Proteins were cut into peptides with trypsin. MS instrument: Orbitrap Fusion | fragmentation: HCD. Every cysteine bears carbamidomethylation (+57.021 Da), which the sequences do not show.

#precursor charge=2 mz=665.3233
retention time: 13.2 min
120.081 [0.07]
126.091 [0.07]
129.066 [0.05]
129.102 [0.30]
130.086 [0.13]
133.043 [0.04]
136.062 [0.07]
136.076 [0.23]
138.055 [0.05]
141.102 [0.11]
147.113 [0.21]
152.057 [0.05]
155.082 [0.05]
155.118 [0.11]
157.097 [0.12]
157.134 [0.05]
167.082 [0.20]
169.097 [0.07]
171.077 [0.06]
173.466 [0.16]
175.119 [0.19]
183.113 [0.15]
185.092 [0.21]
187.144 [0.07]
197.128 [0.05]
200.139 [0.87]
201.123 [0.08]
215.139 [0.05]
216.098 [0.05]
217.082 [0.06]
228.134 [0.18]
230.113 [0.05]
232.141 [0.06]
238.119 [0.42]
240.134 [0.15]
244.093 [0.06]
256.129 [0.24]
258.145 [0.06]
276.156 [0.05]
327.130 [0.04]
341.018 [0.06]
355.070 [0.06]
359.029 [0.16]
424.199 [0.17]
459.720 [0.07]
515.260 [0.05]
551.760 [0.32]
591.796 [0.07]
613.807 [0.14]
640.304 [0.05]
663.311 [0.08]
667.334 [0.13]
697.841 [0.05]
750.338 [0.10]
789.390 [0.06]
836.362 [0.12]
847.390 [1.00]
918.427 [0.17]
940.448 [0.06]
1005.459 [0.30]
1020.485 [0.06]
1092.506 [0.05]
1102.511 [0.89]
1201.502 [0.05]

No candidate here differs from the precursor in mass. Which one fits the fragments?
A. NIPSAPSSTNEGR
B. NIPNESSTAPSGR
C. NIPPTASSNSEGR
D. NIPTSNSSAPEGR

Answer A: NIPSAPSSTNEGR. Matched fragment ions of the b and y series: 13 for A, 6 for B, 6 for C and 6 for D.

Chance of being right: 99%
Identified fragments: 175.119 is y(1)+; 232.141 is y(2)+; 663.311 is y(6)+; 750.338 is y(7)+; 847.390 is y(8)+; 424.199 is y(8)++; 918.427 is y(9)+; 459.720 is y(9)++; 1005.459 is y(10)+; 1102.511 is y(11)+; 551.760 is y(11)++; 228.134 is b(2)+; 667.334 is b(7)+; 200.139 is a(2)+; 141.102 is int. AP-CO; 157.097 is int. PS-CO; 167.082 is int. PS-H2O; 169.097 is int. AP; 185.092 is int. PS; 216.098 is int. TN; 238.119 is int. PSA-H2O; 244.093 is int. NE; 256.129 is int. PSA